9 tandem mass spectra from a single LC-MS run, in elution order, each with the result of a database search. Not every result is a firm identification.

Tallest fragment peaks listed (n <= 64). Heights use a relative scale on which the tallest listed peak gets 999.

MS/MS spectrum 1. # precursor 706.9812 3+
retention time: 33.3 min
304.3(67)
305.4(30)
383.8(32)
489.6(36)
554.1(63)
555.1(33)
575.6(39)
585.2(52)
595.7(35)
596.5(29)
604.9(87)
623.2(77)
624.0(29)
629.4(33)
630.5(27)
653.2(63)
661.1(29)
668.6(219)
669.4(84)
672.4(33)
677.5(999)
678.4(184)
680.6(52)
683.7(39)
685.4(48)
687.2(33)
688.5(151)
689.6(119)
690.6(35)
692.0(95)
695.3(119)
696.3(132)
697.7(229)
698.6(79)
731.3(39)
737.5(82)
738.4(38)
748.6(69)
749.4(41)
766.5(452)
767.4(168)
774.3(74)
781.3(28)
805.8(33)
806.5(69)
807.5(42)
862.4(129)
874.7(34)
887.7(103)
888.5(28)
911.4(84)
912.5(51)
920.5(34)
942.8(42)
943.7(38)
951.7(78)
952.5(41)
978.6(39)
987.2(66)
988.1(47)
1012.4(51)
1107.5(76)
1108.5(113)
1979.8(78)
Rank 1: YAHSHGIPDETC[Propionamide]NNYQAK [highly likely, 90%]
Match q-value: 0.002
Identified fragments: b7 2+ = 383.8; b11 2+ = 604.9; b6 = 653.2; y11-H2O 2+ = 668.6; y11 2+ = 677.5; b12 2+ = 692.0; y6 = 737.5; y6 M+1 = 738.4; b7 = 766.5; b7 M+1 = 767.4; b14 2+ = 805.8; y15 2+ = 874.7; b15 2+ = 887.7; y7 = 911.4; y7 M+1 = 912.5; b16 2+ = 951.7; b17 2+ = 987.2; y8 = 1012.4; b10 = 1107.5

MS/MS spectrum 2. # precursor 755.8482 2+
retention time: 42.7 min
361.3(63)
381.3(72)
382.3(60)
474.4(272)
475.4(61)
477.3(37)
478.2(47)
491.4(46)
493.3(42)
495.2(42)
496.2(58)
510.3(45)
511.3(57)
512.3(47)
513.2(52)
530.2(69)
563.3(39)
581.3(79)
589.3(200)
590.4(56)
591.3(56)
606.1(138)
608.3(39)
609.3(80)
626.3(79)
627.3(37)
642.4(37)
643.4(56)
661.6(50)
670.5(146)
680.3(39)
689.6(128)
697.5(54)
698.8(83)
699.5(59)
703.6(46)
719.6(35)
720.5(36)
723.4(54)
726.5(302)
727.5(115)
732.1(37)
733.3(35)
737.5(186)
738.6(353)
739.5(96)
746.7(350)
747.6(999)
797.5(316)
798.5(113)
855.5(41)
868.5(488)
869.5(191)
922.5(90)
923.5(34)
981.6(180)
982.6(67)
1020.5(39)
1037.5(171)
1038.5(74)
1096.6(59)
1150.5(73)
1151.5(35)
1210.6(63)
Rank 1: NGENDIAAHDIGER [almost certain, 99%]
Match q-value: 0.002
Identified fragments: y3 = 361.3; y4 = 474.4; y4 M+1 = 475.4; y9 2+ = 491.4; b5-NH3 = 513.2; b5 = 530.2; y5 = 589.3; y5 M+1 = 590.4; y11 2+ = 606.1; b6-NH3 = 626.3; b6-NH3 M+1 = 627.3; b6 = 643.4; y12 2+ = 670.5; y13 2+ = 698.8; y6 = 726.5; y6 M+1 = 727.5; precursor-H2O 2+ = 746.7; y7 = 797.5; y7 M+1 = 798.5; y8 = 868.5; y8 M+1 = 869.5; b9 = 922.5; b9 M+1 = 923.5; y9 = 981.6; y9 M+1 = 982.6; b10-NH3 = 1020.5; b10 = 1037.5; b10 M+1 = 1038.5; y10 = 1096.6; b11 = 1150.5; b11 M+1 = 1151.5; y11 = 1210.6

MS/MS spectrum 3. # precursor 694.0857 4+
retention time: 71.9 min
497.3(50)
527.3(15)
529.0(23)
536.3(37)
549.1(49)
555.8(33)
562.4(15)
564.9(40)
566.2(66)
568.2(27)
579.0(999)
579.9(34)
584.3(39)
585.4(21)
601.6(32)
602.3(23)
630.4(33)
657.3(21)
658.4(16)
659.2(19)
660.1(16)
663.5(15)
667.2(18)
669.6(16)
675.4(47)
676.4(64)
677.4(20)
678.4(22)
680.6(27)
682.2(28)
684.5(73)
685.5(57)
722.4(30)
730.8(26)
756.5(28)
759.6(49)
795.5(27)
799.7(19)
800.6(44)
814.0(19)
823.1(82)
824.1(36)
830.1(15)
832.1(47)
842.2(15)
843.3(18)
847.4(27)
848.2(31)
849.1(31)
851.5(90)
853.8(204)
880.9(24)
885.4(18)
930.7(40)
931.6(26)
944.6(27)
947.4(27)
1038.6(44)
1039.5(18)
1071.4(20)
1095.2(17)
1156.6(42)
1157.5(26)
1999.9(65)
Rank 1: TITRPNDSWGPNDGSDKYALSPPQR selected as M+1 [more likely than not, 75%]; else TITRPNDSWGPN[Deamidated]DGSDKYALSPPQR [less likely, 5%]; else something else [less likely, 20%]
Identified fragments for the first candidate: y4 = 497.3; b9 2+ = 536.3; y15 3+ = 549.1; b10 2+ = 564.9; y5-H2O = 566.2; y16 3+ = 568.2; y5 = 584.3; b14 2+ = 756.5; y15 2+ = 823.1; y16 2+ = 851.5; y23 3+ = 853.8; b8 = 885.4; y17 2+ = 944.6; b19 2+ = 1038.6; b9 = 1071.4; y10-H2O = 1156.6

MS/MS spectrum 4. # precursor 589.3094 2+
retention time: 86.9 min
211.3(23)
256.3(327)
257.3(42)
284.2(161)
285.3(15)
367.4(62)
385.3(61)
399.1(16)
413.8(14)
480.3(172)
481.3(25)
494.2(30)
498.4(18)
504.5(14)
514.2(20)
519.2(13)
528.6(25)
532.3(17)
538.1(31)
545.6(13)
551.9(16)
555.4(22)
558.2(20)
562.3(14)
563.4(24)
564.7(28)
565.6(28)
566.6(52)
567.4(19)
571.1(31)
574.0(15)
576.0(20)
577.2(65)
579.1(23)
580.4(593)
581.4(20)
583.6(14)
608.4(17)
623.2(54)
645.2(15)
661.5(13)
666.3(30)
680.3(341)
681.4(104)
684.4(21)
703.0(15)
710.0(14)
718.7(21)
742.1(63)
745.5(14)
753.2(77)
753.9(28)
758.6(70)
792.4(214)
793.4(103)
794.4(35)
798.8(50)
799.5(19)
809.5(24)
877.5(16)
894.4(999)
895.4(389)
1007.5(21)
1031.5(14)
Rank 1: [Carbamidomethyl]-LITLGEDMTK [highly likely, 85%]; else something else [less likely, 15%]
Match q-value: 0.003
Identified fragments: a2 = 256.3; b2 = 284.2; b3-H2O = 367.4; b3 = 385.3; b4-H2O = 480.3; y4 = 494.2; b5 = 555.4; precursor-H2O 2+ = 580.4; y5 = 623.2; b6-H2O = 666.3; y6 = 680.3; y6 M+1 = 681.4; b6 = 684.4; y7 = 793.4; y7 M+1 = 794.4; y8 = 894.4; y8 M+1 = 895.4; y9 = 1007.5; b9 = 1031.5

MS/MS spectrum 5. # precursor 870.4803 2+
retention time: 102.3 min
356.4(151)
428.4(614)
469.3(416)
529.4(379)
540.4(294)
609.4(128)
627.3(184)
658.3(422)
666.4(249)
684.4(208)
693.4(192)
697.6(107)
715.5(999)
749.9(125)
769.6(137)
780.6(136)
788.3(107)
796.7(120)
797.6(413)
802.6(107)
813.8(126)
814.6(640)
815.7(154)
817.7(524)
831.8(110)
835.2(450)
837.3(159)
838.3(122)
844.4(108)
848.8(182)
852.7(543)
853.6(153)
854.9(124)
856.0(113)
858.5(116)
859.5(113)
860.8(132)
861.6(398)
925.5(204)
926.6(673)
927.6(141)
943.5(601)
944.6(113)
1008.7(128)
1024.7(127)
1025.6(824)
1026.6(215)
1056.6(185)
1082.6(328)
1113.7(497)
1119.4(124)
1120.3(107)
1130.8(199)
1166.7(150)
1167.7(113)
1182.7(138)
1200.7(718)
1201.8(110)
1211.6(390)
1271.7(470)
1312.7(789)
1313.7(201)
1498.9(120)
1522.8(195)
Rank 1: [Carbamidomethyl]-IANLASGLEVGETPIAK [more likely than not, 75%]; else something else [less likely, 25%]
Identified fragments: b3 = 356.4; y4 = 428.4; b4 = 469.3; y5 = 529.4; b5 = 540.4; b6-H2O = 609.4; b6 = 627.3; y6 = 658.3; b7-H2O = 666.4; b7 = 684.4; y7 = 715.5; y15 2+ = 749.9; b8-NH3 = 780.6; b8 = 797.6; y8 = 814.6; y8 M+1 = 815.7; precursor-H2O 2+ = 861.6; y9-H2O = 925.5; b9 = 926.6; b9 M+1 = 927.6; y9 = 943.5; y9 M+1 = 944.6; b10 = 1025.6; b10 M+1 = 1026.6; y10 = 1056.6; b11 = 1082.6; y11 = 1113.7; y12-H2O = 1182.7; y12 = 1200.7; y12 M+1 = 1201.8; b12 = 1211.6; y13 = 1271.7; b13 = 1312.7; b13 M+1 = 1313.7; y15 = 1498.9; b15 = 1522.8

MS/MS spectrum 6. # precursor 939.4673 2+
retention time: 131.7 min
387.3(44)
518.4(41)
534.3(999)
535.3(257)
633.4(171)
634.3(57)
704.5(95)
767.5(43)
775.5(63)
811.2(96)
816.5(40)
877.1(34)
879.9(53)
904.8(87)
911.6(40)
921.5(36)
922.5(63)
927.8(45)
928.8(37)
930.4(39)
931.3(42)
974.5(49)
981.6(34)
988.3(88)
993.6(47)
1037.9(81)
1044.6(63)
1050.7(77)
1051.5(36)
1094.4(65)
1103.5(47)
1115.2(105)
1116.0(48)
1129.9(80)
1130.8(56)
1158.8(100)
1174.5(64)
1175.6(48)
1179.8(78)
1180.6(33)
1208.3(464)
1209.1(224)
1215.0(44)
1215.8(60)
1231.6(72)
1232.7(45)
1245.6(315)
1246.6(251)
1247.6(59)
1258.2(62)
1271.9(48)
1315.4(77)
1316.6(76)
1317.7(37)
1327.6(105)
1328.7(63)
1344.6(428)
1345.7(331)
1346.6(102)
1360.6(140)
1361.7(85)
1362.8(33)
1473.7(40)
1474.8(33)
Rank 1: [Carbamidomethyl]-LSFLDPDEEAGIPVYR [more likely than not, 75%]; else something else [less likely, 25%]
Identified fragments: b3-H2O = 387.3; b4 = 518.4; y4 = 534.3; y4 M+1 = 535.3; b5 = 633.4; b5 M+1 = 634.3; y6 = 704.5; y7 = 775.5; y14 2+ = 811.2; b8 = 974.5; b9 = 1103.5; b10 = 1174.5; b10 M+1 = 1175.6; b11 = 1231.6; b11 M+1 = 1232.7; y11 = 1245.6; y11 M+1 = 1246.6; b12-NH3 = 1327.6; b12-NH3 M+1 = 1328.7; b12 = 1344.6; b12 M+1 = 1345.7; y12 = 1360.6; y12 M+1 = 1361.7; y13 = 1473.7; y13 M+1 = 1474.8

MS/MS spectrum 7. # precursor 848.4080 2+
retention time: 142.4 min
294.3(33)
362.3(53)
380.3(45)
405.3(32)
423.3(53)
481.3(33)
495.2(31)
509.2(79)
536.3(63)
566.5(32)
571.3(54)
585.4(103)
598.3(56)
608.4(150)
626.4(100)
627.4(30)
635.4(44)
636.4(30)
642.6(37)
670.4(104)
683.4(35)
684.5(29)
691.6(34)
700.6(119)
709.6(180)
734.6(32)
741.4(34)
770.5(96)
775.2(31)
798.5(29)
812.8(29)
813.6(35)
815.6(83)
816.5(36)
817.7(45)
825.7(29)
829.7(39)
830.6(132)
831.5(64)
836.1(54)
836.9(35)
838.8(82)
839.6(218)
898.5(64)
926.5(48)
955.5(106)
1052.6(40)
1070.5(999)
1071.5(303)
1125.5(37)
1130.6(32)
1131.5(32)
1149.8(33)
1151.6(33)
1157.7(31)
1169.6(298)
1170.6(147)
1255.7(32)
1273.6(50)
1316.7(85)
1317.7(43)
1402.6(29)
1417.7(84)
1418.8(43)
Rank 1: FMTFVN[Deamidated]GQSFIEFK [almost certain, 99%]
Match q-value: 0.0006
Identified fragments: y2 = 294.3; b3-H2O = 362.3; b3 = 380.3; y3-H2O = 405.3; y3 = 423.3; b4-H2O = 509.2; y4 = 536.3; y10 2+ = 585.4; a5 = 598.3; b5-H2O = 608.4; b5 = 626.4; b5 M+1 = 627.4; y5 = 683.4; y12-H2O 2+ = 700.6; y12 2+ = 709.6; b6 = 741.4; y6 = 770.5; precursor-H2O 2+ = 839.6; b8 = 926.5; y8 = 955.5; y9-H2O = 1052.6; y9 = 1070.5; y9 M+1 = 1071.5; y10-H2O = 1151.6; y10 = 1169.6; y10 M+1 = 1170.6; b11-H2O = 1255.7; b11 = 1273.6; y11 = 1316.7; y11 M+1 = 1317.7; b12 = 1402.6; y12 = 1417.7; y12 M+1 = 1418.8

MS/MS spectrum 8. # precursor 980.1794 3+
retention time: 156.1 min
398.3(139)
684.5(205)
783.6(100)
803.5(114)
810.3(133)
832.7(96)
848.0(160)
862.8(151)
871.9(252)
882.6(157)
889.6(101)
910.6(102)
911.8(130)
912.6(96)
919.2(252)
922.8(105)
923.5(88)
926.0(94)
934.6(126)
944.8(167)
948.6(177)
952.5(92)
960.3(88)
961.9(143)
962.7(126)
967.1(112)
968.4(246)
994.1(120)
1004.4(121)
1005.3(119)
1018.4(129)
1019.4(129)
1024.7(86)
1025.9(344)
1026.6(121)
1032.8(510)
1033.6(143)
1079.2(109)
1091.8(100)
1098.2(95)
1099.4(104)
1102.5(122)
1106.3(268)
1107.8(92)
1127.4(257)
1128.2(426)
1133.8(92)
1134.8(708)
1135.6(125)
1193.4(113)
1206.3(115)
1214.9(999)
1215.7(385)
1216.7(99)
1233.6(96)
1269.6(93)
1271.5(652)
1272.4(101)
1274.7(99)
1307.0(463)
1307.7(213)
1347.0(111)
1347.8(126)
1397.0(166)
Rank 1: YYALC[Carbamidomethyl]GFGGILSC[Propionamide]GITHTAVVPLDLVK [about even, 60%]; else something else [about even, 40%]
Identified fragments: b3 = 398.3; y6 = 684.5; y7 = 783.6; y24 3+ = 848.0; y16 2+ = 862.8; y8 = 882.6; y17 2+ = 919.2; y19 2+ = 1004.4; y20 2+ = 1032.8; b10 = 1102.5; y21 2+ = 1106.3; b21 2+ = 1128.2; y22 2+ = 1134.8; y23 2+ = 1214.9; b23 2+ = 1233.6; y24 2+ = 1271.5; y12-H2O or a12 = 1274.7; y25 2+ = 1307.0; b26 2+ = 1397.0

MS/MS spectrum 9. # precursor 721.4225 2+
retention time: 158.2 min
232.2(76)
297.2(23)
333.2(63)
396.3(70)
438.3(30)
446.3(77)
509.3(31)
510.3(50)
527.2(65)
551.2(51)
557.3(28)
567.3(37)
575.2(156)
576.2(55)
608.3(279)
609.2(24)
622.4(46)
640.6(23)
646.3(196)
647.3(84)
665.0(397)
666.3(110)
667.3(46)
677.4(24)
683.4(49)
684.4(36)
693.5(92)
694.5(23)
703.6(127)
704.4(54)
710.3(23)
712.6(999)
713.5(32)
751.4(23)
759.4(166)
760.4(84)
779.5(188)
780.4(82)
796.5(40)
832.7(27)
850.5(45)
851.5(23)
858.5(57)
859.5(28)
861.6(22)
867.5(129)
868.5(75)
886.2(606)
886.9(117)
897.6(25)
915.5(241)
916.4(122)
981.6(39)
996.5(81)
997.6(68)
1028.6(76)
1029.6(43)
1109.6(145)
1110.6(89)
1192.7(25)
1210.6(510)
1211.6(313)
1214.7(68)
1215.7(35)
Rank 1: [Carbamidomethyl]-GISVLGVLAELTGR [more likely than not, 65%]; else something else [less likely, 35%]
Identified fragments: b3-H2O = 297.2; y3 = 333.2; b4-H2O = 396.3; y4 = 446.3; b5-H2O = 509.3; b5 = 527.2; y5-H2O = 557.3; y5 = 575.2; y5 M+1 = 576.2; y12 2+ = 608.3; y6 = 646.3; y6 M+1 = 647.3; b7-NH3 = 666.3; b7-NH3 M+1 = 667.3; b7 = 683.4; precursor-H2O 2+ = 712.6; y7 = 759.4; y7 M+1 = 760.4; b8-NH3 = 779.5; b8-NH3 M+1 = 780.4; b8 = 796.5; y8 = 858.5; y8 M+1 = 859.5; b9 = 867.5; b9 M+1 = 868.5; y9 = 915.5; y9 M+1 = 916.4; b10 = 996.5; y10 = 1028.6; y10 M+1 = 1029.6; b11 = 1109.6; b12-H2O = 1192.7; b12 = 1210.6; b12 M+1 = 1211.6; y12 = 1214.7; y12 M+1 = 1215.7

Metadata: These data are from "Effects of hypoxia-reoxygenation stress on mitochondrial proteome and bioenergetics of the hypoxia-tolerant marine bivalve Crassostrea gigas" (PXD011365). Sample origin: Magallana gigas. Sample conditions: material: gill mitochondria; extract: phosphoprotein-enriched mitochondrial proteins. Digestion protease: trypsin. Fragmented using CID. Fragments were measured at unit resolution, so match them within 0.5 m/z.